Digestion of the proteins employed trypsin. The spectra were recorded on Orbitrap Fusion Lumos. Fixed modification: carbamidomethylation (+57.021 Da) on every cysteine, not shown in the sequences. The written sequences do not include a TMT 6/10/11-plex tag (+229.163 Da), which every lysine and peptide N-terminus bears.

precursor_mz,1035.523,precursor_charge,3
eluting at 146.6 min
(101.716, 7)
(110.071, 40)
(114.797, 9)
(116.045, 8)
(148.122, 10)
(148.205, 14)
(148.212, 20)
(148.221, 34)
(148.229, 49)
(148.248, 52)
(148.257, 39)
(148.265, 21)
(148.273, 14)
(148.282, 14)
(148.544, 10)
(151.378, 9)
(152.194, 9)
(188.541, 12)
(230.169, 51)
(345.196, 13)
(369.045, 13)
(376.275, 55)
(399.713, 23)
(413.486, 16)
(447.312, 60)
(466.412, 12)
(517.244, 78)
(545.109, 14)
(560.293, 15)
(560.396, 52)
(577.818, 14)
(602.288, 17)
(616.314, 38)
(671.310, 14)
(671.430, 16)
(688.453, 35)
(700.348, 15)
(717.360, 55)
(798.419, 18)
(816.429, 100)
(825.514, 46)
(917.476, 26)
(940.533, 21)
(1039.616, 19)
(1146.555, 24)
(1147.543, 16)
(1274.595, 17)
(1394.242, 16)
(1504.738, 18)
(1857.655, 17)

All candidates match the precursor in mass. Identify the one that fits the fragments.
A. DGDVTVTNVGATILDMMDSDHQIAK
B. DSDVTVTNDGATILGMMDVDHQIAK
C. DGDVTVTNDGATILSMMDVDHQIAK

Candidate C, DGDVTVTNDGATILSMMDVDHQIAK. Per candidate, the matched b and y ions number 12 for A, 9 for B and 16 for C.

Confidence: 99%
Annotation:
Imm-H	110.07
cleaved tag	230.17
b1	345.20
y1	376.28
y2	447.31
b3	517.24
y3	560.40
y8++	577.82
b4	616.31
y4-NH3	671.43
y4	688.45
y10-NH3++	700.35
b5	717.36
b6-H2O	798.42
b6	816.43
y5	825.51
b7	917.48
y6	940.53
y7	1039.62
b9	1146.56
b11	1274.60